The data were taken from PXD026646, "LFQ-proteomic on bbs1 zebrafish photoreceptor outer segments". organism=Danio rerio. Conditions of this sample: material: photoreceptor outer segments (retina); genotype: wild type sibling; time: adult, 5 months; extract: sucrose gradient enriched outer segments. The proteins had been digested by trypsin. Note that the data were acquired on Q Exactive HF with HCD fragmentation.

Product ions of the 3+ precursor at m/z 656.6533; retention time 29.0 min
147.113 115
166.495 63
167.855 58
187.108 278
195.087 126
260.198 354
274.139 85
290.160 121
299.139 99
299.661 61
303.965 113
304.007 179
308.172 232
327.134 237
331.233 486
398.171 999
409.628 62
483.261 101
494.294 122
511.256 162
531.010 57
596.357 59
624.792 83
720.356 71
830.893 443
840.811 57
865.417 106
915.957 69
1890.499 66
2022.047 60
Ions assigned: y(1)+ 147.11, b(2)+ 195.09, b(3)-H2O+ 290.16, b(3)+ 308.17, y(11)++ 624.79, b(7)+ 720.36, y(15)++ 830.89, y(17)++ 915.96
First choice: HGIPVTDENDNRLGESSK - 0.90
Molecular formula: C80H130N26O32; Protein: Sidoreflexin (sfxn1, Q6DC00); Residues: 203-220; Organism: Danio rerio; Precursor neutral mass: 1966.938 Da; Residues the ladder does not order: P4-D7, E8-S17